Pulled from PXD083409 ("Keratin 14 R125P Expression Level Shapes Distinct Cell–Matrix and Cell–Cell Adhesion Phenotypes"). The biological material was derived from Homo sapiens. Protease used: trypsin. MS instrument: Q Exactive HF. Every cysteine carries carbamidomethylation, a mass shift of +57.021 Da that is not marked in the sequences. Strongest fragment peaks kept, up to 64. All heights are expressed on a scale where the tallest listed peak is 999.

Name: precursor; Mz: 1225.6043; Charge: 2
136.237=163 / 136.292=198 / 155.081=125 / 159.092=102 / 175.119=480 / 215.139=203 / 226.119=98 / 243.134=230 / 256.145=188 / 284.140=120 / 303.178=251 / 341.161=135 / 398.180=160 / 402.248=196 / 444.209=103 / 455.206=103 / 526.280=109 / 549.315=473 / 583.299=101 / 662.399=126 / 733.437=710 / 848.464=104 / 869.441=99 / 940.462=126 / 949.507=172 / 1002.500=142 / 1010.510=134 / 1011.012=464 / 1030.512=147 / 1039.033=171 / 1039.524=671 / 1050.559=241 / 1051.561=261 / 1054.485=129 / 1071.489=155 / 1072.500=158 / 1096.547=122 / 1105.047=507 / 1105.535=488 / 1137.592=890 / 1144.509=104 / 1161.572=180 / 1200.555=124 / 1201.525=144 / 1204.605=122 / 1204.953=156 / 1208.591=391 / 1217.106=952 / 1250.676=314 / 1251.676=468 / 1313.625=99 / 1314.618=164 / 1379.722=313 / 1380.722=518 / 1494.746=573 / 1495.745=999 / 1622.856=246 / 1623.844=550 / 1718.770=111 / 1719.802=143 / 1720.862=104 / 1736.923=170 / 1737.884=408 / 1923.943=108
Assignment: ELMGPWNKDEISTTDAIFVQR - 99%
Elemental formula: C108H168N28O35S
Calculated monoisotopic mass: 2449.1948 Da
Precursor error: -0.3 ppm
Matched intensity: 54%
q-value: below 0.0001
Source protein: Plasminogen activator inhibitor 1 (SERPINE1, P05121)
Species: Homo sapiens
Explained peaks: [(155.081, "int. GP"), (159.092, "Imm-W"), (175.119, "y1"), (215.139, "a2"), (243.134, "b2"), (256.145, "int. PW-CO"), (284.140, "int. PW"), (303.178, "y2"), (341.161, "int. GPW"), (398.180, "int. PWN"), (402.248, "y3"), (455.206, "int. GPWN"), (526.280, "int. PWNK"), (549.315, "y4"), (662.399, "y5"), (733.437, "y6"), (848.464, "y7"), (949.507, "y8"), (1010.510, "y17^2"), (1030.512, "y18-NH3^2"), (1050.559, "y9"), (1051.561, "y9 iso1"), (1071.489, "b9"), (1072.500, "b9 iso1"), (1137.592, "y10"), (1250.676, "y11"), (1251.676, "y11 iso1"), (1313.625, "b11"), (1379.722, "y12"), (1380.722, "y12 iso1"), (1494.746, "y13"), (1495.745, "y13 iso1")]